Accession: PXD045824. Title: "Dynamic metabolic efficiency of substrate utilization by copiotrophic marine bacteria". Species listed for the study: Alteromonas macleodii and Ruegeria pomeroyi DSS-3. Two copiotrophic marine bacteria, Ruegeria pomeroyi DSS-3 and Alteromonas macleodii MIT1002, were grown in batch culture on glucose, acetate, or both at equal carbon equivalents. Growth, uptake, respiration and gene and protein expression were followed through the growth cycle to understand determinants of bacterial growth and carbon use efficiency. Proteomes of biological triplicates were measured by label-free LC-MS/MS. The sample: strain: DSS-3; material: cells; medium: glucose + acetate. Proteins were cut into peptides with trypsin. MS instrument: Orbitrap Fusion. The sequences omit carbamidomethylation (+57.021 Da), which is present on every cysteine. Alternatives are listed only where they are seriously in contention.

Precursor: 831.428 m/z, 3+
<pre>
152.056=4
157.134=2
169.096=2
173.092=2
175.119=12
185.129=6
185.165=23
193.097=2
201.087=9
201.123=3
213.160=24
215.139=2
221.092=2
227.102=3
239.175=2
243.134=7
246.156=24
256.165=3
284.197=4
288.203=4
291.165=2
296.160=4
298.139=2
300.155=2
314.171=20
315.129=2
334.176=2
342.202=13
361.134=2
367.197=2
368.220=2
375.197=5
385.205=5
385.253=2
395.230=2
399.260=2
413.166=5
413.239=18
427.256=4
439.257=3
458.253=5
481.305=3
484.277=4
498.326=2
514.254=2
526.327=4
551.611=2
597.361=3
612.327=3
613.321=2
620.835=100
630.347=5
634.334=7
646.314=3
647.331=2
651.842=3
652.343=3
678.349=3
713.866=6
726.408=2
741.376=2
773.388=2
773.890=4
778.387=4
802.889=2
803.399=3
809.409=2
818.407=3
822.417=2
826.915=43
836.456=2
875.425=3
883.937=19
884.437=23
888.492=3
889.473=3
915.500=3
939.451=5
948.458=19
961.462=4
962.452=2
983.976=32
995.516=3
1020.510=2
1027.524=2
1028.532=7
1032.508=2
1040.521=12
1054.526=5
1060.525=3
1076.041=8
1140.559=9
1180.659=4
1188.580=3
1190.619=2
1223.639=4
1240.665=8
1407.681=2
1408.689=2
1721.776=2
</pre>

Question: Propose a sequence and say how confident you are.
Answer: VLEALAENPEADPVELRAAEEAR (0.99)

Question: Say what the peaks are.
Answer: internal AL-CO (157.134); internal EA-CO (173.092); y1+ (175.119); internal AL (185.129); a2+ (185.165); internal EA (201.087); b2+ (213.160); internal LE-CO (215.139); internal PE (227.102); internal LE (243.134); y2+ (246.156); internal ALA (256.165); internal LEA-H2O (296.160); internal PEA (298.139); internal LEA (314.171); internal AEN (315.129); b3+ (342.202); y3+ (375.197); b4-H2O+ (395.230); internal PEAD (413.166); b4+ (413.239); internal LEAL (427.256); internal PVEL (439.257); y8++ (458.253); a5+ (498.326); b5+ (526.327); b6+ (597.361); y11-NH3++ (612.327); y11++ (620.835); y6+ (646.314); y12++ (678.349); y13++ (713.866); b7+ (726.408); y14++ (778.387); y15-NH3++ (818.407); y15++ (826.915); y16-NH3++ (875.425); y16++ (883.937); y16++ isotope (884.437); y8+ (915.500); y17-H2O++ (939.451); y17++ (948.458); y18++ (983.976); y9-NH3+ (1027.524); y19++ (1040.521); y20++ (1076.041); y21++ (1140.559); y22-NH3++ (1188.580); y11-NH3+ (1223.639); y11+ (1240.665)

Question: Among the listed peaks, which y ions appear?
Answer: y1, y2, y3, y6, y8, y11, y12, y13, y14, y15, y16, y17, y18, y19, y20 and y21.

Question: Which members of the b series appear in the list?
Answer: b2, b3, b4, b5, b6 and b7.

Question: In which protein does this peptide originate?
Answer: Protein translocase subunit SecA 1 (secA1, Q5LWK0, Ruegeria pomeroyi), residues 513 to 535.

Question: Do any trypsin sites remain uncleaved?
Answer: missed=1; after R17.